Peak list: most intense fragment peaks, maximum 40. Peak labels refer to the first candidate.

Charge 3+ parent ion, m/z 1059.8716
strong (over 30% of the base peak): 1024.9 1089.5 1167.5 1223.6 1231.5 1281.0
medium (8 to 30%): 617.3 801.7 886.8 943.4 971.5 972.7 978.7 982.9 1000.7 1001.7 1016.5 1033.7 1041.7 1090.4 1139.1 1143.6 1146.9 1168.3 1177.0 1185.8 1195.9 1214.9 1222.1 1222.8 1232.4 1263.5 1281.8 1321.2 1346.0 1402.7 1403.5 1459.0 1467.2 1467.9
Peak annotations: y18^2 at 943.4 | y19^2 +Y at 1024.9 | y21^2 +VE at 1139.1 | y22^2 +G at 1167.5 | y23^2 +Q at 1231.5 | y24^2 +V at 1281.0 | y25^2 +E at 1346.0 | y27^3 +EN at 978.7 | b5 at 617.3 | y23-18^2 at 1222.8 | y17^2 or b16-18^2 at 886.8 | y20^2 or b20^2 at 1089.5 | y26^2 or b26^2 at 1402.7
Best candidate: MIENEVQGVEYIAVNTDAQ[Deamidated]ALNLSKAEVK - 40%; MIENEVQGVEYIAVN[Deamidated]TDAQALNLSKAEVK - 30%; MIENEVQGVEYIAVNTDAQALN[Deamidated]LSKAEVK - 10%

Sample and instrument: Species sampled: Bacillus subtilis subsp. subtilis str. 168. Sample conditions: strain: 168 trp+; material: cells (intracellular proteins); extract: Arg-C digest; method: LTQ Orbitrap Elite, CID. Ion dissociation was performed by CID. Fragment m/z values are accurate only to about 0.5.